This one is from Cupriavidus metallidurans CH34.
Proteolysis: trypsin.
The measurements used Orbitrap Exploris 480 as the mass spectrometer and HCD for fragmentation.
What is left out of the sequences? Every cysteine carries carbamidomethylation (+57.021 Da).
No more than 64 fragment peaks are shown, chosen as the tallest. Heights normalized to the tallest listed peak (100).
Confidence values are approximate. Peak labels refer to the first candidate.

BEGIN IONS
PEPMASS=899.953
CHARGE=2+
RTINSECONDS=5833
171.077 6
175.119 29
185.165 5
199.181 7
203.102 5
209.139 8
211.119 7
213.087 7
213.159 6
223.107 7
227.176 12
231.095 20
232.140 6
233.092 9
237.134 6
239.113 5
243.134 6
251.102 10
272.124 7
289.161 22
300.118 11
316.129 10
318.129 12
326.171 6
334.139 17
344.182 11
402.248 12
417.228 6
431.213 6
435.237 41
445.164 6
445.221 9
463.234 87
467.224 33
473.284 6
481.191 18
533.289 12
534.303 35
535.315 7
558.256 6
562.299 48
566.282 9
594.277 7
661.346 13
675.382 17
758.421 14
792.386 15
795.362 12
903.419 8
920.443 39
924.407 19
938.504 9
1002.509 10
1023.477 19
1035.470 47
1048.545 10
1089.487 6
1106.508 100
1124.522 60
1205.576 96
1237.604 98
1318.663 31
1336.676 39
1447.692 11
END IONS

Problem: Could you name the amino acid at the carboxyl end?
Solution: R (arginine).

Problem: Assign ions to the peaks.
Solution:
y1 +R	175.119
y3 +YE	467.224
y6 +NVD	795.362
y7 +E	924.407
y8 +V	1023.477
y9 +T	1124.522
y10 +L	1237.604
y11 +V	1336.676
b3 +[Gln->pyro-Glu]-QLT	326.171
b4 +H	463.234
b5 +V	562.299
b6 +L	675.382
y9-H2O	1106.508
y11-H2O	1318.663
b4-H2O	445.221
b7-H2O	758.421
a4	435.237
a5	534.303
int VL-CO	185.165
int HV-CO	209.139
int TH-CO	211.119
int VL	213.159
int HV	237.134
int TH	239.113

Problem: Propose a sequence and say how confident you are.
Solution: [Gln->pyro-Glu]-QLTHVLTVENVDYER
Conf.: 99%
Other contenders: n/a
Further peaks fit a co-eluting peptide: YSTEIVADQMQMLGGR (2+, m/z 899.93): y2 232.140, b2 251.102, y3 289.161, y4 402.248, b4 481.191, y5 533.289, b5 594.277, y6 661.346, y7 792.386, y8 920.443, y9 1035.470, y11 1205.576